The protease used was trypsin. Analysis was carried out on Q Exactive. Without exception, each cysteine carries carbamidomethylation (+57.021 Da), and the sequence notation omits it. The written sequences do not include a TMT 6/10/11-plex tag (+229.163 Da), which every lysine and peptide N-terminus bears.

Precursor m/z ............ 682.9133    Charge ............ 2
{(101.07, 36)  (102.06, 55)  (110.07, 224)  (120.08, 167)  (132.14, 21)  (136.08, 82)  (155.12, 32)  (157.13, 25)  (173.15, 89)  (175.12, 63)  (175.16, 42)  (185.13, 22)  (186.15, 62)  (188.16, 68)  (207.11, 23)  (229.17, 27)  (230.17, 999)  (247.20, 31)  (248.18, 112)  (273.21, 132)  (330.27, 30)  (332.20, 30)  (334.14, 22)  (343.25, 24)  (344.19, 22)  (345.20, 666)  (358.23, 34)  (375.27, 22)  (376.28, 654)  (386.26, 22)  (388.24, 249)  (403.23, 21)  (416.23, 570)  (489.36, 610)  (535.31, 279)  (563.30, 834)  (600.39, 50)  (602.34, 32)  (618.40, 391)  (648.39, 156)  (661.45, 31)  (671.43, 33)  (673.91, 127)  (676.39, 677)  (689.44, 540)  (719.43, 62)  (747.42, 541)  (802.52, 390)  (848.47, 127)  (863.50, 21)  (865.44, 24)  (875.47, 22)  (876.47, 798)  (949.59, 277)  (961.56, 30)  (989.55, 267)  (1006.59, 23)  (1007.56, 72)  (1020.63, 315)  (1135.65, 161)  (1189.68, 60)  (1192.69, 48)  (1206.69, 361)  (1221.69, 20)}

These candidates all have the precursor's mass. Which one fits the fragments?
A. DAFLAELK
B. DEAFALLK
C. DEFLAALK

A, that is, DAFLAELK.

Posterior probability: 99%
What each peak is: 376.28 -> y1; 489.36 -> y2; 618.40 -> y3; 689.44 -> y4; 802.52 -> y5; 949.59 -> y6; 1020.63 -> y7; 345.20 -> b1; 416.23 -> b2; 563.30 -> b3; 676.39 -> b4; 747.42 -> b5; 876.47 -> b6; 989.55 -> b7; 600.39 -> y3-H2O; 671.43 -> y4-H2O; 388.24 -> a2; 535.31 -> a3; 648.39 -> a4; 719.43 -> a5; 848.47 -> a6; 961.56 -> a7; 673.91 -> p-H2O²⁺; 157.13 -> int LA-CO; 185.13 -> int LA; 332.20 -> int AFL; 403.23 -> int AFLA; 102.06 -> E immonium; 120.08 -> F immonium; 230.17 -> intact tag